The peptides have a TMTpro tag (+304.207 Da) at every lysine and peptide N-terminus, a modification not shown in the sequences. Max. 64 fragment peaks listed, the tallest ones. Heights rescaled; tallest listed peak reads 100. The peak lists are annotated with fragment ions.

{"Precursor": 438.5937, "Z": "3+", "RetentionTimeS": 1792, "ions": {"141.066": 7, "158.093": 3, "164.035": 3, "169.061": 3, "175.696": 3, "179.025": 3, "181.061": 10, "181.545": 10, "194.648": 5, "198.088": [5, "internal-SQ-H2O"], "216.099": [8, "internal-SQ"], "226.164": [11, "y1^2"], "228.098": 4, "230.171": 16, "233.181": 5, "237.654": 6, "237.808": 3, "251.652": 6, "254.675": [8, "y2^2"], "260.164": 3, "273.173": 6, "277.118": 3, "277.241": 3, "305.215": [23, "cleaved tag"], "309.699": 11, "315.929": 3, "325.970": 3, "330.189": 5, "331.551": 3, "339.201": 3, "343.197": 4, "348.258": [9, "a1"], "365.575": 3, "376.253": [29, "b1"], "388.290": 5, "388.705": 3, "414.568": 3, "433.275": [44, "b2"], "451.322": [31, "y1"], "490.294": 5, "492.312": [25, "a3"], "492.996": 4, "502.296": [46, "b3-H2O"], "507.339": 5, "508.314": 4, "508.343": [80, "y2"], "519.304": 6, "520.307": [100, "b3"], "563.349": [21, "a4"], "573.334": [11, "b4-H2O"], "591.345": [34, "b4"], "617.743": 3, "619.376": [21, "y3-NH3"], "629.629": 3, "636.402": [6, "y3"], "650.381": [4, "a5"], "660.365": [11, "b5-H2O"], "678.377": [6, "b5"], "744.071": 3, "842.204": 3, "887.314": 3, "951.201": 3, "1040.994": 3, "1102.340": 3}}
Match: AGSASQGK
Probability correct: 99%
PTMs: only the fixed ones
Calculated mass: 1312.7596 Da
Error: -0.3 ppm
Matched intensity: 73%
Stretches of unproven order: none

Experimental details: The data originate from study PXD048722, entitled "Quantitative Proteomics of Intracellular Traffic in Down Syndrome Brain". The material is from Mus musculus. Sample details: strain: Ts65Dn x B6C3F1 offspring; material: cerebral cortex synaptic fraction; extract: Triton-insoluble synaptic fraction. The peptides come from proteins digested with trypsin. Note that the instrument was Orbitrap Fusion.